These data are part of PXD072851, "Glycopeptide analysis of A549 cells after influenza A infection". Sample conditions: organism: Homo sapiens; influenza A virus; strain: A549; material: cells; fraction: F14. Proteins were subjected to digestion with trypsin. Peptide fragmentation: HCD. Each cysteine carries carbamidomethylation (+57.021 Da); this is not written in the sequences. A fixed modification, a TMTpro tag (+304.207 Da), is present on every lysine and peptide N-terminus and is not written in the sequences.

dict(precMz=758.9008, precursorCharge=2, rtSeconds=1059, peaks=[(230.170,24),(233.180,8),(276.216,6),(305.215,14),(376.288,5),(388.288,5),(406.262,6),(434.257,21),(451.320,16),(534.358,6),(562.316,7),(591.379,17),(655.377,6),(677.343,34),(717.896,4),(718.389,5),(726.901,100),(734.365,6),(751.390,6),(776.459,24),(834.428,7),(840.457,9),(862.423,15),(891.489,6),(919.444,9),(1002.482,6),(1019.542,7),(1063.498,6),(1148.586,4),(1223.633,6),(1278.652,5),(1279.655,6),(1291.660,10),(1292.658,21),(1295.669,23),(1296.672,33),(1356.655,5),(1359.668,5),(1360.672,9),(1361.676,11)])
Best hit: EQDGQGM[Oxidation]K (prob. 0.99)
Mods: oxidation on M7
Formula: C50[13C]14H107N13[15N]4O22S
Error: +1.5 ppm
Bonds covered: 7 of 7
Organism: Homo sapiens
Measured neutral mass: 1515.787 Da
Stretches of unproven order: none
Peak identities: y(1) = 451.320, y(3) = 655.377, y(5) = 840.457, b(1) = 434.257, b(2) = 562.316, b(3) = 677.343, b(4) = 734.365, b(5) = 862.423, b(6) = 919.444, y(2)-CH4SO = 534.358, y(3)-CH4SO = 591.379, y(5)-CH4SO = 776.459, y(6)-CH4SO = 891.489, y(7)-CH4SO = 1019.542, b(7)-CH4SO = 1002.482, a(1) = 406.262, a(5) = 834.428, precursor-CH4SO 2+ = 726.901, intact tag = 305.215